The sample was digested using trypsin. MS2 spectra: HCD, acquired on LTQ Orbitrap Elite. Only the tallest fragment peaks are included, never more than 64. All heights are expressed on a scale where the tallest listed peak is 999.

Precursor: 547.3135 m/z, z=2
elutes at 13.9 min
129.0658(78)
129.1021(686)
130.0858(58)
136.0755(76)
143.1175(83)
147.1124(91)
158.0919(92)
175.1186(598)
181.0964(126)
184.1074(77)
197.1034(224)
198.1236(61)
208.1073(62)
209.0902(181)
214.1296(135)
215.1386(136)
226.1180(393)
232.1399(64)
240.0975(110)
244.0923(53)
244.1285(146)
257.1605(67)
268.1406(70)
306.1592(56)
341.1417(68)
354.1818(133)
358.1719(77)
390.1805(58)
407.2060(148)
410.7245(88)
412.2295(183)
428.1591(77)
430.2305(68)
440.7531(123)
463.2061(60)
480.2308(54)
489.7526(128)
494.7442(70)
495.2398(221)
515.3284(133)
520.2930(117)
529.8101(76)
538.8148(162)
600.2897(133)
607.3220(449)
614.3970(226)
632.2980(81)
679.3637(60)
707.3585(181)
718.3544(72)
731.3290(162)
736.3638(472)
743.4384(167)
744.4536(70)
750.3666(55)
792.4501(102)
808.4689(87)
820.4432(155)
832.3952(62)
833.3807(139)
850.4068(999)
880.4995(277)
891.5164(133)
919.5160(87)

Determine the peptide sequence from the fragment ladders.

Precursor at m/z 547.3135 and 2+, hence neutral mass 1092.612 Da.

Beginning at water plus a proton (19.018), read the y ions from the C-terminus:
y1 175.1186: +156.1008 = R
y 515.3284: +340.2098 = unidentified residues
y 614.3970: +99.0686 = V
y 743.4384: +129.0414 = E
y 880.4995: +137.0611 = H
Step from the last y ion to MH+: 213.12 = a gap (could be G + R, or N + V, in either order)

From the N-terminus, the b series, with one proton (1.007) as its origin:
b2 214.1296: +213.1223 = a gap (could be G + R, or N + V, in either order)
b4 480.2308: +266.1012 = a gap (could be E + H, in either order)
b 707.3585: +227.1277 = a gap (could be A + R, or L/I + N, or Q + V, in either order)
b 820.4432: +113.0847 = L/I
b 919.5160: +99.0728 = V
Mass difference, last b ion to MH+ minus H2O: 156.09 = R

b 707.3585 plus y 515.3284 differs from the neutral mass plus two protons by 128.06 = a gap (could be Q, or A + G, in either order)

From these steps alone: [gap 213.1223]HEV[gap 128.06]LVR. Read L as L or I.

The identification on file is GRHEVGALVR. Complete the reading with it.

213.1223: GR, 213.123 by calculation
128.06: GA, 128.059 by calculation
Total: 1092.615 Da calculated, 1092.612 Da from the precursor.

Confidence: 0.99
Peaks accounted for: 158.09 y1-NH3+, 175.12 y1+, 197.10 b2-NH3+, 214.13 b2+, 257.16 y2-NH3+, 354.18 b7++, 410.72 b8++, 440.75 y8++, 463.21 b4-NH3+, 480.23 b4+, 515.33 y5+, 614.40 y6+, 679.36 a7+, 707.36 b7+, 743.44 y7+, 792.45 a8+, 820.44 b8+, 880.50 y8+, 891.52 a9+, 919.52 b9+